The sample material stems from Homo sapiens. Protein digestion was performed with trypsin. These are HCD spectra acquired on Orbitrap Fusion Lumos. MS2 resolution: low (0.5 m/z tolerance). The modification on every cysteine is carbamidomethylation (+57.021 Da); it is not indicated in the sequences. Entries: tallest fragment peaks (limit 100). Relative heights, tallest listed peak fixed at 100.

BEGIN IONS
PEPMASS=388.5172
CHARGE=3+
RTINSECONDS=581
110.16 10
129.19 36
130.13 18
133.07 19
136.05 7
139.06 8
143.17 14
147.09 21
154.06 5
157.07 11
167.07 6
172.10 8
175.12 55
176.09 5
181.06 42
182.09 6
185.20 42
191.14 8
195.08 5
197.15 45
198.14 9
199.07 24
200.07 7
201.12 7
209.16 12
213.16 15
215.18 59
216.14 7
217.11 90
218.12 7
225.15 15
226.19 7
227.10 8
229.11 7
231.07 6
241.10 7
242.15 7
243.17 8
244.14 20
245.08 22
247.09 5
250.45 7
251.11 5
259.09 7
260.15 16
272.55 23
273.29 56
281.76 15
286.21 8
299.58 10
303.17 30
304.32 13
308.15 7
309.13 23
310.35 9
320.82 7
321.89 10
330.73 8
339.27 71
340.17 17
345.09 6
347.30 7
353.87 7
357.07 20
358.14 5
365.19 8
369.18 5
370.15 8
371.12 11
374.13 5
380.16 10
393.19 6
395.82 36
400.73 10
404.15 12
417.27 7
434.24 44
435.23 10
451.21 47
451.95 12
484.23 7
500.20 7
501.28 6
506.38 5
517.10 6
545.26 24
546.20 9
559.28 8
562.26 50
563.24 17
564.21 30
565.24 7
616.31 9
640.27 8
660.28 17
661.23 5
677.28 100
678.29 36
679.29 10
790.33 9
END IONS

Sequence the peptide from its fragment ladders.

Converting the precursor at m/z 388.5172 (3+) to neutral mass gives 1162.530 Da.

y ladder, starting at 19.018 for water plus a proton, read from the C-terminus:
y1 175.12: +156.10 = R
y2 303.17: +128.05 = K/Q
y3 434.24: +131.07 = M
y4 562.26: +128.02 = K/Q
y5 677.28: +115.02 = D
y6 790.33: +113.05 = L/I
Difference between MH+ and the last y ion: 373.21 = residues not identified by this step

Reading from the N-terminal end, the b series starts at a proton (1.007):
b2 245.08: +244.07 = a gap that may be D + E, or F + P, or L/I + M, or M(+15.99) + P (this step gives no order)
b3 374.13: +129.05 = E

Result: <244.07>ELD(K/Q)M(K/Q)R, incomplete where a mass is shown. L stands for leucine or isoleucine, which have the same mass.

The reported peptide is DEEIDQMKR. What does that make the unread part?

DE accounts for the 244.07 gap (calc. 244.070).
The peptide's calculated mass is 1162.529 Da.

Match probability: 0.99
Fragment assignments: 175.12 y1, 303.17 y2, 434.24 y3, 562.26 y4, 281.76 y4++, 677.28 y5, 339.27 y5++, 790.33 y6, 395.82 y6++, 245.08 b2, 374.13 b3, 244.14 b4++, 157.07 y1-H2O, 286.21 y2-NH3, 545.26 y4-NH3, 660.28 y5-NH3, 217.11 a2, 435.23 y3 iso1, 546.20 y4-NH3 iso1, 563.24 y4 iso1, 661.23 y5-NH3 iso1, 678.29 y5 iso1